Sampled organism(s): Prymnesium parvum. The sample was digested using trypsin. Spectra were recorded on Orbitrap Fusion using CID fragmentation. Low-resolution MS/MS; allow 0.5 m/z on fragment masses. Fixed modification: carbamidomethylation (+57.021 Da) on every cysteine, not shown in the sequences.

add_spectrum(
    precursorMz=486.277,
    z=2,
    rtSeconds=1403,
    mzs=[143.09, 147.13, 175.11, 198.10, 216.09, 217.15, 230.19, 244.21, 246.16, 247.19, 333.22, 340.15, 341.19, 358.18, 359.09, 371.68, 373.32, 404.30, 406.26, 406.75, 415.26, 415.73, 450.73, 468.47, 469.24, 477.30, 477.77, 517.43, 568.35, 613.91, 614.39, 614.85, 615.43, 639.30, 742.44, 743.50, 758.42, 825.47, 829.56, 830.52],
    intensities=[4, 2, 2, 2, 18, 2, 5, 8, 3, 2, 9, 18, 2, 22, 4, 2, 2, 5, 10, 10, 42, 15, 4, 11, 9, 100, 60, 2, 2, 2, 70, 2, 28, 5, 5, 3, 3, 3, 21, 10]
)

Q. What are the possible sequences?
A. AASQPIASVK (99%)

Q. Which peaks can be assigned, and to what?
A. 143.09 (b2) | 147.13 (y1) | 230.19 (b3) | 246.16 (y2) | 333.22 (y3) | 340.15 (b4-H2O) | 358.18 (b4) | 359.09 (b4 iso1) | 404.30 (y4) | 406.26 (y8-H2O++) | 415.26 (y8++) | 450.73 (y9++) | 477.30 (precursor-H2O++) | 568.35 (b6) | 614.39 (y6) | 639.30 (b7) | 742.44 (y7) | 743.50 (y7 iso1) | 825.47 (b9) | 829.56 (y8) | 830.52 (y8 iso1)

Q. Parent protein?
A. Formate/nitrite transporter (AB1Y20_003536, A0AB34J533), residues 48 to 57.

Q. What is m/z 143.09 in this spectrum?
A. The peak at m/z 143.09 belongs to b2, i.e. the first 2 residues (AA), charge 1+.

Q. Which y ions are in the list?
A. y1, y2, y3, y4, y6, y7, y8 and y9.